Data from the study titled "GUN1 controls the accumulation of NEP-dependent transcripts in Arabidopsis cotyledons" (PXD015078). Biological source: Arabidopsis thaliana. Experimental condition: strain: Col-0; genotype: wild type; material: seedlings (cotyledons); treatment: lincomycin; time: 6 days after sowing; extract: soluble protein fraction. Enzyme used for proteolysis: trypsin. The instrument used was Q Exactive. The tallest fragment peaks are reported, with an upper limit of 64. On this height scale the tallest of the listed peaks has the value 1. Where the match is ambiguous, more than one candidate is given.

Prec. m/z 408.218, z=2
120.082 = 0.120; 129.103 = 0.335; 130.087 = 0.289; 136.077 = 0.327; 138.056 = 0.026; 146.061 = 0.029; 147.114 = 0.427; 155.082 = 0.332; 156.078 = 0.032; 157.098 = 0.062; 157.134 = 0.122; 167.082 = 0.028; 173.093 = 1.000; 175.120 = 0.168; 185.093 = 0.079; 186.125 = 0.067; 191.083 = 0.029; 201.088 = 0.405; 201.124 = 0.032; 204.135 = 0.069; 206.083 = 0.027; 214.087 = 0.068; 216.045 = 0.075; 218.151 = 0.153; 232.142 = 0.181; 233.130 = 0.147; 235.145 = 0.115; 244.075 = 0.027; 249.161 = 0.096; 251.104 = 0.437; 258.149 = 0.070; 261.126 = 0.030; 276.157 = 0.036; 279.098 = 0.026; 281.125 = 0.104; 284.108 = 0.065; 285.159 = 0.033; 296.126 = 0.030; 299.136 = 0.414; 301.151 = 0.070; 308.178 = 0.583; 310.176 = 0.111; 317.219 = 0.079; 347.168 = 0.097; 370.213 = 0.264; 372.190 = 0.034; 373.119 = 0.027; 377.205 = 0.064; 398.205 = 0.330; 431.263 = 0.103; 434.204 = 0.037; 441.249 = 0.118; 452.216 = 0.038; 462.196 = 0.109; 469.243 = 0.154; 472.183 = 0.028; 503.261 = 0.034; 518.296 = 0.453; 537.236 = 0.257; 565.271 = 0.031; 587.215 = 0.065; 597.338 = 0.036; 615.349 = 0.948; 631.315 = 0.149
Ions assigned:
y1: 147.114
y2: 218.151
y3: 317.219
y4: 431.263
y5: 518.296
y6: 615.349
y6(2+): 308.178
b2: 201.088
y1-H2O: 129.103
y1-NH3: 130.087
y2-NH3: 201.124
y6-H2O: 597.338
a2: 173.093
int. PS-CO: 157.098
int. PS-H2O: 167.082
int. PS: 185.093
int. PSN-H2O: 281.125
int. NVA: 285.159
int. PSN: 299.136
int. SNV: 301.151
int. SNVA: 372.190
int. PSNV: 398.205
int. PSNVA: 469.243
Putative peptide: AEPSNVAK
Match confidence: 99%
Close rivals: none close
Theoretical neutral mass: 814.4185 Da
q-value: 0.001
Precursor neutral mass: 814.421 Da
Stretches of unproven order: A1-E2